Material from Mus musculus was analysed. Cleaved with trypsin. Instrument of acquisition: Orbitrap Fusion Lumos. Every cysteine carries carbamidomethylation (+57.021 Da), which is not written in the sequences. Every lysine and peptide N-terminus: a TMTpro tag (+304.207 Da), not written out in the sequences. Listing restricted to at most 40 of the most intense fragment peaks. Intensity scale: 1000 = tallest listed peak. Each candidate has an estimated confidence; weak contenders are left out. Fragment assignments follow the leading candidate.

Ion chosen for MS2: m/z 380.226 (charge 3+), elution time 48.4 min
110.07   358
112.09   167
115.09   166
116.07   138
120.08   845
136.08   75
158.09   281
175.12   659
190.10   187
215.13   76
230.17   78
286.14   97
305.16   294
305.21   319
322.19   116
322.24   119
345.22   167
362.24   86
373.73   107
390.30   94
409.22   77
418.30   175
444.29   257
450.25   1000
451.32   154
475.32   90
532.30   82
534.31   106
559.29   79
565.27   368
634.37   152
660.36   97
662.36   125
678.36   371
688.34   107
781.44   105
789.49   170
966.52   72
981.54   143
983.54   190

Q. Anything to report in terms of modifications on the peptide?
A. None to report.

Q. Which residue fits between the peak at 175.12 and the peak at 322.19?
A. The residue matching the gap of 147.07 is phenylalanine (F), residue mass 147.07.

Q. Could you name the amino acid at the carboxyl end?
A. R, that is, arginine.

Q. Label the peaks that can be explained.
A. 450.25 y4; 120.08 Imm-F; 175.12 y1; 678.36 y6; 565.27 y5; 305.21 tag ion; 305.16 y2-17; 158.09 y1-17; 112.09 Imm-R-17; 345.22 b3(2+); 322.19 y2; 373.73 b4(2+); 286.14 int LDG

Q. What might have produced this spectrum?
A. RLDGAFR 99%

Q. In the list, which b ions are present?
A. b3 and b4.